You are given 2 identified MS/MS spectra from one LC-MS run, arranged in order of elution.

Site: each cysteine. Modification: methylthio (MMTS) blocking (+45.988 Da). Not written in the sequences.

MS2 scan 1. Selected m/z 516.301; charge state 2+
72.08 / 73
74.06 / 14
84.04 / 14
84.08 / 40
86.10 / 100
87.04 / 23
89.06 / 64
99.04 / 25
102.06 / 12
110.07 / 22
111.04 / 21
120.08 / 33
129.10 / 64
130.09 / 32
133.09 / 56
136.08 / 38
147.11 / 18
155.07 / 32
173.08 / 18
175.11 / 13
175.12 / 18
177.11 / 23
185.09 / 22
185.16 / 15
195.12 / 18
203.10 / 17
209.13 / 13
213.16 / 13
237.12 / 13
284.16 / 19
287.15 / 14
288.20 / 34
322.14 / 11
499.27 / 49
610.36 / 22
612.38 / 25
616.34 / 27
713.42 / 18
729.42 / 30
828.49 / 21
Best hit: TTVLVNDIR isolated at M+1 99%
Monoisotopic mass: 1029.5819 Da
Measured neutral mass: 1030.587 Da (M+1 peak)
Residues the ladder does not order: V5-D7
Identified fragments:
72.08 / 73 <imm(V)>
74.06 / 14 <a(1)>
84.04 / 14 <none>
84.08 / 40 <none>
86.10 / 100 <imm(L/I)>
87.04 / 23 <none>
89.06 / 64 <none>
99.04 / 25 <none>
102.06 / 12 <none>
110.07 / 22 <none>
111.04 / 21 <none>
120.08 / 33 <none>
129.10 / 64 <none>
130.09 / 32 <none>
133.09 / 56 <none>
136.08 / 38 <none>
147.11 / 18 <none>
155.07 / 32 <none>
173.08 / 18 <none>
175.11 / 13 <a(2)>
175.12 / 18 <y(1)>
177.11 / 23 <none>
185.09 / 22 <b(2)-H2O>
185.16 / 15 <none>
195.12 / 18 <none>
203.10 / 17 <b(2)>
209.13 / 13 <none>
213.16 / 13 <none>
237.12 / 13 <none>
284.16 / 19 <b(3)-H2O>
287.15 / 14 <none>
288.20 / 34 <y(2)>
322.14 / 11 <none>
499.27 / 49 <none>
610.36 / 22 <none>
612.38 / 25 <none>
616.34 / 27 <y(5)>
713.42 / 18 <none>
729.42 / 30 <y(6)>
828.49 / 21 <y(7)>

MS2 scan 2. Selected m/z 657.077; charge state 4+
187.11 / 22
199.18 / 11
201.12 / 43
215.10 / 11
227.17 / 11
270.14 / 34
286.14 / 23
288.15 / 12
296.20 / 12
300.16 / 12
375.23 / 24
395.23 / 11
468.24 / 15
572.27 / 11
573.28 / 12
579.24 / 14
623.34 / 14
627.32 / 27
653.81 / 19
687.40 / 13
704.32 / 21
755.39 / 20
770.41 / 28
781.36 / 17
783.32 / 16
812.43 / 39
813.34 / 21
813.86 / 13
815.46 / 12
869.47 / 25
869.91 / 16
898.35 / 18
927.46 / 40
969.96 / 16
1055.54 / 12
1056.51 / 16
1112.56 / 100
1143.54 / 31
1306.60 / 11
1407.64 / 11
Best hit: SSLADVLSILAM(+15.99)TYSEN(+0.98)GKHDSLR isolated at M+1 90%
Monoisotopic mass: 2623.2799 Da
Measured neutral mass: 2624.279 Da (M+1 peak)
Residues the ladder does not order: S1-L3, A4-V6, S8-I9, L10-M12, G18-K19, H20-D21, S22-R24
Identified fragments:
187.11 / 22 <internal-DV-CO>
199.18 / 11 <internal-IL-CO>
201.12 / 43 <internal-SL>
215.10 / 11 <internal-DV>
227.17 / 11 <internal-IL>
270.14 / 34 <b(3)-H2O>
286.14 / 23 <internal-ADV>
288.15 / 12 <b(3)>
296.20 / 12 <none>
300.16 / 12 <internal-LAD>
375.23 / 24 <y(3)>
395.23 / 11 <none>
468.24 / 15 <none>
572.27 / 11 <y(10)++>
573.28 / 12 <b(6)>
579.24 / 14 <none>
623.34 / 14 <none>
627.32 / 27 <y(5)>
653.81 / 19 <y(11)++>
687.40 / 13 <none>
704.32 / 21 <y(12)++>
755.39 / 20 <b(8)-H2O>
770.41 / 28 <none>
781.36 / 17 <none>
783.32 / 16 <none>
812.43 / 39 <y(7)>
813.34 / 21 <none>
813.86 / 13 <none>
815.46 / 12 <none>
869.47 / 25 <none>
869.91 / 16 <y(15)++>
898.35 / 18 <none>
927.46 / 40 <y(8)>
969.96 / 16 <y(17)++>
1055.54 / 12 <none>
1056.51 / 16 <y(9)>
1112.56 / 100 <none>
1143.54 / 31 <y(10)>
1306.60 / 11 <y(11)>
1407.64 / 11 <y(12)>

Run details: Organism(s): Saccharomyces cerevisiae. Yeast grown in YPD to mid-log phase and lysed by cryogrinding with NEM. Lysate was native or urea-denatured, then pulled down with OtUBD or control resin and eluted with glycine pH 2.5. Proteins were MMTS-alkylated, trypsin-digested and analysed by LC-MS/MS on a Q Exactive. The sample: material: whole cell lysate, affinity pulldown eluate; medium: YPD; time: mid-exponential phase. Digested with trypsin. Note that the instrument was Q Exactive.